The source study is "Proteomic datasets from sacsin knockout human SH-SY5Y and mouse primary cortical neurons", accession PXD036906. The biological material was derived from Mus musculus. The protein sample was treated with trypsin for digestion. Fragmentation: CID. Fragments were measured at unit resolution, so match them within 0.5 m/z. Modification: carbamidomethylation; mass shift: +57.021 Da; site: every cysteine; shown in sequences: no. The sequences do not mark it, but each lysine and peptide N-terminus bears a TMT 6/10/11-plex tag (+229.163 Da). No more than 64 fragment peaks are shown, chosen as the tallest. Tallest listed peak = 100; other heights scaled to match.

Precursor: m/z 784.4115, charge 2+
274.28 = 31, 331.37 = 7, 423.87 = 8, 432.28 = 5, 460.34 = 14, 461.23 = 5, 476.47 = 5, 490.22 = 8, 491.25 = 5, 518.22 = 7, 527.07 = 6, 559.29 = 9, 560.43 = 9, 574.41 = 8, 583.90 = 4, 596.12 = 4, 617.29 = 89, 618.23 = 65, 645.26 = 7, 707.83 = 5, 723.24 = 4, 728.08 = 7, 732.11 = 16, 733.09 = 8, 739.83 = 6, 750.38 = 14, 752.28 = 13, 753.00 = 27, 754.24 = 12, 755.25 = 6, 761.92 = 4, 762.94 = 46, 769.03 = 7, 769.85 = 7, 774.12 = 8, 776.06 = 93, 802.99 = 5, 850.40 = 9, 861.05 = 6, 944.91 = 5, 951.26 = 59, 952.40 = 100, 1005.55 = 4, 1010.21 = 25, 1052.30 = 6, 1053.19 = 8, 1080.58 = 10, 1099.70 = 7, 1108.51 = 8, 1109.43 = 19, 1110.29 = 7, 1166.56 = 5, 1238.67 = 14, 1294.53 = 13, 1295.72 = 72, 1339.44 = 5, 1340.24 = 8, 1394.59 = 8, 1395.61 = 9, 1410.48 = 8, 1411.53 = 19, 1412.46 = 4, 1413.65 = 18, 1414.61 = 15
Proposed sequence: TEVNYDTLEVR
How sure: secure, 99%
Calculated monoisotopic mass: 1566.8092 Da
Backbone bonds with an ion: 6 of 10
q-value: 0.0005
Neutral mass: 1566.808 Da
Ion assignments: 274.28 -> y2, 617.29 -> y5, 732.11 -> y6, 1108.51 -> y9, 460.34 -> b2, 559.29 -> b3, 951.26 -> b6, 1052.30 -> b7, 1294.53 -> b9, 432.28 -> a2, 645.26 -> a4, 461.23 -> b2 iso1, 733.09 -> y6 iso1